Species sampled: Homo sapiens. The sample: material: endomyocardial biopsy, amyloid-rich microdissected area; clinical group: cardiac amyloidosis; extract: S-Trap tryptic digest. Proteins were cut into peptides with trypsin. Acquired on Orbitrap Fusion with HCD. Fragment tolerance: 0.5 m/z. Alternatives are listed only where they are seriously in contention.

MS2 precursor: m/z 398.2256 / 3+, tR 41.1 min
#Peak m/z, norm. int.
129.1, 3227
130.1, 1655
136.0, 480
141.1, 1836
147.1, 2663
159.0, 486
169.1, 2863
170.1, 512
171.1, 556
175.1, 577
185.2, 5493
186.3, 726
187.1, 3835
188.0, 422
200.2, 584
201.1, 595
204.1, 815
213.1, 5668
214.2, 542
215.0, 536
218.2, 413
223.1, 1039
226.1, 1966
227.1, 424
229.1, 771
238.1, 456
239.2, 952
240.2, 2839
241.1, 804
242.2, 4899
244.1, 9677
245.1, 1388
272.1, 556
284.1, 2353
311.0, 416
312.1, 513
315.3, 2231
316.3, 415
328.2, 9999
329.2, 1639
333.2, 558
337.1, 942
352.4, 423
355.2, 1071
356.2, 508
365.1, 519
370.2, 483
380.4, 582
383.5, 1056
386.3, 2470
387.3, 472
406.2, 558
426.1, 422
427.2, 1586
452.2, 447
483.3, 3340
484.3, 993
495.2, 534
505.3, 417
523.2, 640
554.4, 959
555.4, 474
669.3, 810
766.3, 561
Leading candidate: VIDVPDAPAAPK (confidence 0.99)
PTMs: none; Formula: C54H89N13O17; Calculated mass: 1191.6499 Da; Precursor mass error: +4.2 ppm; Explained intensity: 58%; Bond coverage: 10 of 11; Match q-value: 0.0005; Source protein: Myosin-binding protein C, cardiac-type (MYBPC3, Q14896); Protein positions: 768-779; Precursor neutral mass: 1191.655 Da
Peak identities:
- 147.1: y1
- 244.1: y2
- 315.3: y3
- 386.3: y4
- 483.3: y5
- 242.2: y5^2+
- 554.4: y6
- 669.3: y7
- 766.3: y8
- 213.1: b2
- 328.2: b3
- 427.2: b4
- 129.1: y1-H2O
- 226.1: y2-H2O
- 185.2: a2
- 387.3: y4 13C
- 484.3: y5 13C
- 555.4: y6 13C